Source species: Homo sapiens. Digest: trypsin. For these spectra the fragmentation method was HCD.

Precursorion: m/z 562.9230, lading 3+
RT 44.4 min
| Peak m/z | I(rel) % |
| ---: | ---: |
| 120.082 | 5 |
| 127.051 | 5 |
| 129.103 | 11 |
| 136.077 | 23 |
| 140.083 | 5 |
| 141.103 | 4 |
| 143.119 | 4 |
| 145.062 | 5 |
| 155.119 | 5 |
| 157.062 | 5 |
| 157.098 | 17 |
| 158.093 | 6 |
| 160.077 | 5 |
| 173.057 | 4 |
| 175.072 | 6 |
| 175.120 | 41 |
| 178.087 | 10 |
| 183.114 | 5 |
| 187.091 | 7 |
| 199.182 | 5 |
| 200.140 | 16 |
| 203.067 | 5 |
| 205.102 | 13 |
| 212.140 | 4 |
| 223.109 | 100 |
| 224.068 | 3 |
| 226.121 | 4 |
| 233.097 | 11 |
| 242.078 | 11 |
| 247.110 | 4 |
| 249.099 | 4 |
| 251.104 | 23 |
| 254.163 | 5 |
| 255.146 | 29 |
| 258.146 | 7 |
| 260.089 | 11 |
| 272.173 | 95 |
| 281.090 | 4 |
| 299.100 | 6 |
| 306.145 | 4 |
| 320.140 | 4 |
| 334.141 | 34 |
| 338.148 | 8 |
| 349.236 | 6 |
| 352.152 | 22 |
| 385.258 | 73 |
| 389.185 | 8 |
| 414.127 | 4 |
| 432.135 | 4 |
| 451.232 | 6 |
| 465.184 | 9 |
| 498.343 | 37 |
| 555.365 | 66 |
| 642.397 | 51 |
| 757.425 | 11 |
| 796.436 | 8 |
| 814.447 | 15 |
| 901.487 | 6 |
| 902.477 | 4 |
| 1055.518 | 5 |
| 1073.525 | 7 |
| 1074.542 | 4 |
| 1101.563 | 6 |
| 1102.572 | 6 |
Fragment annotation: 175.120 [y1 +R], 272.173 [y2 +P], 385.258 [y3 +I], 498.343 [y4 +L], 555.365 [y5 +G], 642.397 [y6 +S], 757.425 [y7 +D], 814.447 [y8 +G], 901.487 [y9 +S], 1073.525 [y11 +GN[+0.9840]], 251.104 [b2 +SY], 352.152 [b3 +T], 158.093 [y1-NH3], 254.163 [y2-H2O], 255.146 [y2-NH3], 796.436 [y8-H2O], 1055.518 [y11-H2O], 334.141 [b3-H2O], 465.184 [b4-H2O], 223.109 [a2], 127.051 [int SG-H2O], 145.062 [int SG], 173.057 [int GN[+0.9840]], 175.072 [int N[+0.9840]S-CO], 203.067 [int N[+0.9840]S], 205.102 [int TM-CO], 233.097 [int TM], 242.078 [int GN[+0.9840]S-H2O], 258.146 [int SGL], 260.089 [int GN[+0.9840]S], 136.077 [imm(Y)]
Leading candidate: SYTMMGN[+0.9840]SGDSGLIPR
How sure: 0.99
Also possible: none
Formula: C69H111N19O26S2
Monoisotopic mass: 1685.7389 Da
Intensity explained: 79%
Bond coverage: 12 of 15
Species: Homo sapiens
Order not fixed by the main ion series: S1-Y2, G6-N7